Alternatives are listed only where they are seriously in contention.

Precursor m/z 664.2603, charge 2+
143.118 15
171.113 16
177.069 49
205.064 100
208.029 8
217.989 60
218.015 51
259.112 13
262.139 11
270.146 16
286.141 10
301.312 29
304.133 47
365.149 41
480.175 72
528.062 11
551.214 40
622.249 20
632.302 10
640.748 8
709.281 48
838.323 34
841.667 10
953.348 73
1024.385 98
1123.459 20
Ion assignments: 262.139 -> y2, 365.149 -> y3, 480.175 -> y4, 551.214 -> y5, 622.249 -> y6, 709.281 -> y7, 838.323 -> y8, 953.348 -> y9, 1024.385 -> y10, 1123.459 -> y11, 205.064 -> b2, 304.133 -> b3, 177.069 -> a2, 143.118 -> VA-CO internal, 171.113 -> VA internal, 286.141 -> VAD internal
Likeliest peptide: TCVADESAAN(deam)CDK
Match confidence: 0.99
Alternatives: none in contention
Explained intensity: 76%
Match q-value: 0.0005
From protein: Albumin (Alb, P07724)
Protein positions: 76-88
Species: Mus musculus
Neutral mass: 1326.506 Da

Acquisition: organism=Mus musculus. Sample conditions: strain: C57BL/10J; extract: SDS lysate, MED FASP LysC and trypsin digest. For digestion, trypsin was used. Spectra were acquired by HCD fragmentation; the instrument was Q Exactive HF.